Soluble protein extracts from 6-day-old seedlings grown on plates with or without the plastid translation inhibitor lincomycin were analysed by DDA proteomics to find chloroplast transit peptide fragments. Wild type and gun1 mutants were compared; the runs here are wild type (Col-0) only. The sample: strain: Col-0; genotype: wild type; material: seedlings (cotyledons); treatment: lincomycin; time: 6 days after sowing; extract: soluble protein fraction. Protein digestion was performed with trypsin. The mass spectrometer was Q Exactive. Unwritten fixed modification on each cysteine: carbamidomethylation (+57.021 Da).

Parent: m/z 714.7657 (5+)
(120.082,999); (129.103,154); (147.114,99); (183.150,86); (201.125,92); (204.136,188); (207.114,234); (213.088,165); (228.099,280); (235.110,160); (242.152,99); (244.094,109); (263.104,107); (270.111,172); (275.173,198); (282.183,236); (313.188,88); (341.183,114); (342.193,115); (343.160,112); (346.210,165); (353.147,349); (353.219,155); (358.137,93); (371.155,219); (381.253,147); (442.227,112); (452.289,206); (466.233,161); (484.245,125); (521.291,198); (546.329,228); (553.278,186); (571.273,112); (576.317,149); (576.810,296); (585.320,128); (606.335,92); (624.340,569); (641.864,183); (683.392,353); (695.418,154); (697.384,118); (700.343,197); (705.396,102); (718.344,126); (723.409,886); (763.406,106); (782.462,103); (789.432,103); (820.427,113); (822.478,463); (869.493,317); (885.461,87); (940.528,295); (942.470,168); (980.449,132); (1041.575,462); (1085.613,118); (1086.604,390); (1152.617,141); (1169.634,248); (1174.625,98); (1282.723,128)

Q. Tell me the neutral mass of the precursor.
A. Evaluating 5 × (m/z − 1.00728) gives 3568.792 Da.

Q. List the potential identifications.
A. APIAVGDVVPDGTISFFDENDQLQTASVHSLAAGK
Estimated probability: 0.99

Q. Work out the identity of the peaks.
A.
120.082	imm. F
129.103	y1-H2O
147.114	y1
201.125	internal-IS
204.136	y2
207.114	internal-SF-CO
213.088	internal-PD
235.110	internal-SF
242.152	internal-QL
244.094	internal-EN
263.104	internal-FD
270.111	internal-PDG
275.173	y3
282.183	b3
313.188	internal-LAAG
346.210	y4
353.219	b4
358.137	internal-NDQ
381.253	internal-PIAV
452.289	b5
484.245	internal-PDGTI
521.291	y11²⁺
546.329	y6
571.273	internal-PDGTIS
576.317	y12-H2O²⁺
576.810	y12-NH3²⁺
585.320	y12²⁺
606.335	b7-H2O
624.340	b7
641.864	y13²⁺
683.392	y7
695.418	a8
697.384	y14-NH3²⁺
705.396	b8-H2O
723.409	b8
763.406	y15²⁺
782.462	y8
820.427	y16²⁺
822.478	b9
869.493	y9
940.528	y10
942.470	y18²⁺
1041.575	y11
1152.617	y12-NH3
1169.634	y12
1174.625	b13-H2O
1282.723	y13

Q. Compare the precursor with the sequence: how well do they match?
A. theoretical_mz=714.7610; error=+6.6 ppm.

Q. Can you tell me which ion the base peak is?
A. Identity of m/z 120.082: imm. F - the immonium ion of phenylalanine.

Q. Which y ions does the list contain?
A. y1, y2, y3, y4, y6, y7, y8, y9, y10, y11, y12, y13, y15, y16 and y18.

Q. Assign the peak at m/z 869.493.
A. The peak at m/z 869.493 is y9: the last 9 residues (SVHSLAAGK), charge 1+.